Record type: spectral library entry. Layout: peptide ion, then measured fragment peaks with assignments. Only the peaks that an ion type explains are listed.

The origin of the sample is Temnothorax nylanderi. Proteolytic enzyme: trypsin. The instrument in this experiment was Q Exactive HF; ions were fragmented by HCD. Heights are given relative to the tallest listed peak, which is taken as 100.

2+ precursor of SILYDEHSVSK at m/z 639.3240
136.076 ... 12 = immonium Y
147.113 ... 16 = y1
173.129 ... 100 = a2
201.124 ... 47 = b2
539.266 ... 12 = y9²⁺
630.316 ... 10 = precursor-H2O²⁺
686.347 ... 7 = y6
801.370 ... 19 = y7
964.440 ... 34 = y8
1077.527 ... 24 = y9
Match probability: 99%

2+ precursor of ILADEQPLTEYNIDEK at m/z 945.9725
187.071 ... 7 = int(AD)
199.181 ... 37 = a2
227.176 ... 37 = b2
240.100 ... 7 = int(EQ-H2O)
245.078 ... 12 = int(DE)
258.111 ... 10 = int(EQ)
258.144 ... 7 = y2-H2O
276.155 ... 6 = y2
298.214 ... 5 = b3
300.155 ... 7 = int(LAD)
316.115 ... 13 = int(ADE)
373.137 ... 14 = int(DEQ)
391.184 ... 15 = y3
413.240 ... 10 = b4
429.200 ... 13 = int(LADE)
444.171 ... 13 = int(ADEQ)
542.287 ... 6 = b5
618.311 ... 14 = y5
718.348 ... 12 = int(PLTEYN)
781.377 ... 13 = y6
910.425 ... 9 = y7
963.500 ... 5 = b9-H2O
1011.472 ... 19 = y8
1124.547 ... 8 = y9
1203.583 ... 11 = y10-H2O
1221.602 ... 100 = y10
1332.636 ... 14 = y11-NH3
1478.725 ... 6 = y12
1593.753 ... 9 = y13
1664.772 ... 14 = y14
Match probability: 99%

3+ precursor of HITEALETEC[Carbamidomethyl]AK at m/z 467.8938
147.113 ... 18 = y1
200.139 ... 5 = y2-H2O
203.103 ... 6 = int(TE-CO)
204.081 ... 8 = int(C[Carbamidomethyl]A-CO)
213.087 ... 8 = int(TE-H2O)
215.139 ... 7 = int(IT)
218.151 ... 20 = y2
223.156 ... 58 = a2
231.098 ... 11 = int(TE)
232.076 ... 7 = int(C[Carbamidomethyl]A)
251.151 ... 72 = b2
290.082 ... 5 = int(EC[Carbamidomethyl])
302.137 ... 5 = int(TEA)
352.200 ... 13 = b3
360.156 ... 7 = y6-H2O²⁺
378.181 ... 53 = y3
391.130 ... 8 = int(TEC[Carbamidomethyl])
453.247 ... 5 = a4
463.230 ... 9 = b4-H2O
481.241 ... 49 = b4
489.211 ... 15 = y4-H2O
507.223 ... 25 = y4
524.284 ... 23 = a5
534.268 ... 60 = b5-H2O
552.278 ... 100 = b5
608.271 ... 59 = y5
665.364 ... 18 = b6
719.303 ... 38 = y6-H2O
737.314 ... 50 = y6
Match probability: 99%

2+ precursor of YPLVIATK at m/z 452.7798
129.102 ... 43 = y1-H2O
130.086 ... 21 = y1-NH3
136.076 ... 100 = immonium Y
147.113 ... 42 = y1
230.150 ... 14 = y2-H2O
233.128 ... 13 = a2
248.160 ... 68 = y2
310.214 ... 17 = int(PLV)
319.199 ... 24 = y3
371.248 ... 50 = y7²⁺
432.281 ... 26 = y4
531.348 ... 48 = y5
644.431 ... 36 = y6
741.493 ... 18 = y7
Match probability: 99%

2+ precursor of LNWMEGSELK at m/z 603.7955
129.102 ... 100 = y1-H2O
130.086 ... 52 = y1-NH3
147.113 ... 92 = y1
159.092 ... 81 = immonium W
200.140 ... 98 = a2
211.108 ... 19 = b2-NH3
228.135 ... 66 = b2
260.198 ... 54 = y2
533.291 ... 15 = y5
644.323 ... 12 = y6-H2O
662.339 ... 31 = y6
793.380 ... 28 = y7
979.459 ... 27 = y8
Match probability: 99%

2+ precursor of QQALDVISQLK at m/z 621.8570
129.103 ... 64 = y1-H2O
130.087 ... 47 = y1-NH3
147.113 ... 65 = y1
239.115 ... 37 = b2-H2O
240.097 ... 96 = b2-NH3
257.124 ... 32 = b2
300.156 ... 56 = int(ALD)
311.134 ... 100 = b3-NH3
329.185 ... 22 = int(ISQ)
475.288 ... 70 = y4
538.265 ... 20 = b5-H2O
588.382 ... 36 = y5
612.848 ... 72 = precursor-H2O²⁺
637.335 ... 20 = b6-H2O
687.443 ... 52 = y6
802.465 ... 74 = y7
915.552 ... 30 = y8
986.589 ... 52 = y9
Match probability: 99%